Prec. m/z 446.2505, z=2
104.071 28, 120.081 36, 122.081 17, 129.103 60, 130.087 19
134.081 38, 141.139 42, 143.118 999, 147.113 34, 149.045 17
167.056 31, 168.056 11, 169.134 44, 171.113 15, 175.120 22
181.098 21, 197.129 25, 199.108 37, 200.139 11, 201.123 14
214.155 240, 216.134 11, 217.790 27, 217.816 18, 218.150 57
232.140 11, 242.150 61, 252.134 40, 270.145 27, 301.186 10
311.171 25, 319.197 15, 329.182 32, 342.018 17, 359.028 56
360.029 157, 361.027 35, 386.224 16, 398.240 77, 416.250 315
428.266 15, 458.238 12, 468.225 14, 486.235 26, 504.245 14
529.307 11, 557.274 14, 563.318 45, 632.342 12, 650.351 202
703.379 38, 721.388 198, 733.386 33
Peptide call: [+57.0215]-IASFPTAK
Posterior probability: 0.85
Lower-ranked matches: another sequence or form [0.15]
Modifications: carbamidomethylation on the N-terminus; Theoretical neutral mass: 890.4862 Da; Error: +0.3 ppm; Intensity explained: 78%; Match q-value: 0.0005; Source protein: G-rich sequence factor 1 (GRSF1, Q12849); Protein's organism: Homo sapiens
Explained peaks:
mz,ion
120.081,Imm-F
129.103,y1-H2O
130.087,y1-NH3
143.118,a1
147.113,y1
171.113,b1
181.098,int. PT-H2O
199.108,int. PT
200.139,y2-H2O
201.123,y2-NH3
214.155,a2
218.150,y2
242.150,b2
252.134,int. PTA-H2O
270.145,int. PTA
301.186,a3
311.171,b3-H2O
319.197,y3
329.182,b3
398.240,y4-H2O
416.250,y4
458.238,b4-H2O
563.318,y5
632.342,y6-H2O
650.351,y6
703.379,y7-H2O
721.388,y7

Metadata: The sample originates from Homo sapiens. Sample details: material: CD4+ T helper cells (TH0 culture); treatment: UV crosslinking; extract: oligo-dT RNA interactome capture eluate, RNase treated. The peptides come from proteins digested with trypsin. How were the spectra acquired? On Q Exactive HF, using HCD.